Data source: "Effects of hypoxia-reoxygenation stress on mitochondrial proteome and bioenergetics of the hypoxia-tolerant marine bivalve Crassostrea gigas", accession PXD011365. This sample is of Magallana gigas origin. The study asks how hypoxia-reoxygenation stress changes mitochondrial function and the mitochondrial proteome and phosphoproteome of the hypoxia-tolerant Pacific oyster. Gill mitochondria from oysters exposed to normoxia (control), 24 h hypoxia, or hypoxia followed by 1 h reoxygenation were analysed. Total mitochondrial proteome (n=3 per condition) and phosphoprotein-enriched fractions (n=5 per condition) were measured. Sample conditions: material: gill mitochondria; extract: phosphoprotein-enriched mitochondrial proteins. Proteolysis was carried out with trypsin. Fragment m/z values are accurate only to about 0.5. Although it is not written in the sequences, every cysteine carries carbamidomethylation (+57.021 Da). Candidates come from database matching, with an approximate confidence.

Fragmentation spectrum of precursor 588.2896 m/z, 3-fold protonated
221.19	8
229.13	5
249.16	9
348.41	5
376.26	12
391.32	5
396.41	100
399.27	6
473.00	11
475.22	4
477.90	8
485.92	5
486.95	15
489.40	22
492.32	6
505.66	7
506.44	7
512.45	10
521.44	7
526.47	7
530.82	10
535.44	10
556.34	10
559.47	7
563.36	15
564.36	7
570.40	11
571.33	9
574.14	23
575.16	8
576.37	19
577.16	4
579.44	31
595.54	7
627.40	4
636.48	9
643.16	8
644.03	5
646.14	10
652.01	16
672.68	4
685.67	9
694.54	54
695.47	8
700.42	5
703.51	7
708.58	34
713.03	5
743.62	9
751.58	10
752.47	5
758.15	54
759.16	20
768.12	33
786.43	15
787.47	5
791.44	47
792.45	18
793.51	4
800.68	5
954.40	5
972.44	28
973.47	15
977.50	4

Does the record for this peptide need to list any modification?
Nope.

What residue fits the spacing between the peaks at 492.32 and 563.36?
A gap of 71.04 fits alanine (A), residue mass 71.04.

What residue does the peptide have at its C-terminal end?
The residue is lysine (K).

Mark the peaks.
396.41: y(7)²⁺, 694.54: y(12)²⁺ or y(6), 791.44: y(7), 768.12: y(13)²⁺, 972.44: b(8), 489.40: y(8)²⁺, 792.45: y(7) iso1, 786.43: b(7), 563.36: y(5), 486.95: b(8)²⁺, 973.47: b(8) iso1, 376.26: b(3), 556.34: b(5)-H2O, 646.14: y(11)²⁺, 751.58: b(13)-H2O²⁺, 535.44: b(9)²⁺, 636.48: b(11)²⁺, 595.54: y(10)²⁺, 564.36: y(5) iso1, 492.32: y(4), 391.32: y(3), 787.47: b(7) iso1, 229.13: b(2), 627.40: b(11)-H2O²⁺, 977.50: y(8)

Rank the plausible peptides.
LDFPTPDWPMATFPK (prob. 0.99)

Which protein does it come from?
(S)-3-amino-2-methylpropionate transaminase (CGI_10025808, K1QXS3), residues 178 to 192 (shared; other genes: 1).